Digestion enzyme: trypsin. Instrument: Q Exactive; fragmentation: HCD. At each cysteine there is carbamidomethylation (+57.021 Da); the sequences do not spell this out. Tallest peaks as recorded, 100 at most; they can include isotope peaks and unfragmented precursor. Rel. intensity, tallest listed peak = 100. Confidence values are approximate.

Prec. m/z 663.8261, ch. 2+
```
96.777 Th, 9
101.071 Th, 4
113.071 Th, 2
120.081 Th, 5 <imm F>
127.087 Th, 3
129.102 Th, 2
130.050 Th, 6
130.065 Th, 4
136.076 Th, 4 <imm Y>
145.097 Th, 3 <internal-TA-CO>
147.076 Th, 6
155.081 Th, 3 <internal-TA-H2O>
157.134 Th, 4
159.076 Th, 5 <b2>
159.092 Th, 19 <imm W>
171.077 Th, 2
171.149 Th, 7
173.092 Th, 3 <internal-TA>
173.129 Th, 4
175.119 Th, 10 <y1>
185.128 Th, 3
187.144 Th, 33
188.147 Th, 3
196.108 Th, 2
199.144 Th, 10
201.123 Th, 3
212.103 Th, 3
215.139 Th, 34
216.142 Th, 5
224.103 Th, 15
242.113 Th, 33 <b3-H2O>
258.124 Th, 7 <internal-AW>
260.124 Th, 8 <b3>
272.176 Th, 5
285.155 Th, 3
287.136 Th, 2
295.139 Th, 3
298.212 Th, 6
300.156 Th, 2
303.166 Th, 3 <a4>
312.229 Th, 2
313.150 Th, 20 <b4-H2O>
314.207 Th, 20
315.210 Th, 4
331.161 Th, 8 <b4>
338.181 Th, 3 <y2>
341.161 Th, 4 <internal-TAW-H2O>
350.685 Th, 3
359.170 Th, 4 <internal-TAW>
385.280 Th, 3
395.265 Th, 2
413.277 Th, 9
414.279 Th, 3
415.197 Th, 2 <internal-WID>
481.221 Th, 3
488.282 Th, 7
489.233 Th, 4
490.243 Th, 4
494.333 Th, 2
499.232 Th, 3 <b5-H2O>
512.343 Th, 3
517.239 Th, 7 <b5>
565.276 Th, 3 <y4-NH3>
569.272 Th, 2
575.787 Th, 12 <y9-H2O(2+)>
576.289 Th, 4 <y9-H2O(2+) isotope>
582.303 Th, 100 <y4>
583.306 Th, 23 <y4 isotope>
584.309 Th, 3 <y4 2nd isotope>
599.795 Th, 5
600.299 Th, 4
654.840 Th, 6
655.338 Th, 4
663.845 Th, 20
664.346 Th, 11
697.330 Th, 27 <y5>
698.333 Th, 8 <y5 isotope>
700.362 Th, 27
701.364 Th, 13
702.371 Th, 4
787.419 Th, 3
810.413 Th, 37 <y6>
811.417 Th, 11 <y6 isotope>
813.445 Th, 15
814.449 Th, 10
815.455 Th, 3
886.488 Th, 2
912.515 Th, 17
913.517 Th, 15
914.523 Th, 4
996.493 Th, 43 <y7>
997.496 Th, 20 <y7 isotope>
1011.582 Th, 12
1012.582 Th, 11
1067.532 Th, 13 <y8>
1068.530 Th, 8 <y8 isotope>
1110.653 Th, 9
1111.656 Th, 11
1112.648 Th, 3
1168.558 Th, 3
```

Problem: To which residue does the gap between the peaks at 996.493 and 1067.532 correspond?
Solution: Measured gap 71.039 versus residue mass 71.037: a match to alanine (A).

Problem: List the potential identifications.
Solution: {"ASTAWIDPFYR": "almost certain, 99%"}

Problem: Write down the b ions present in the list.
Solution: b2, b3, b4 and b5.

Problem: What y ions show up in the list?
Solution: y1, y2, y4, y5, y6, y7 and y8.

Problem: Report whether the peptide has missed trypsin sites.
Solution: Missed cleavages: none.

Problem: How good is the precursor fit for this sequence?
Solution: The calculated m/z equals 663.8275; accordingly, the error equals -2.1 ppm.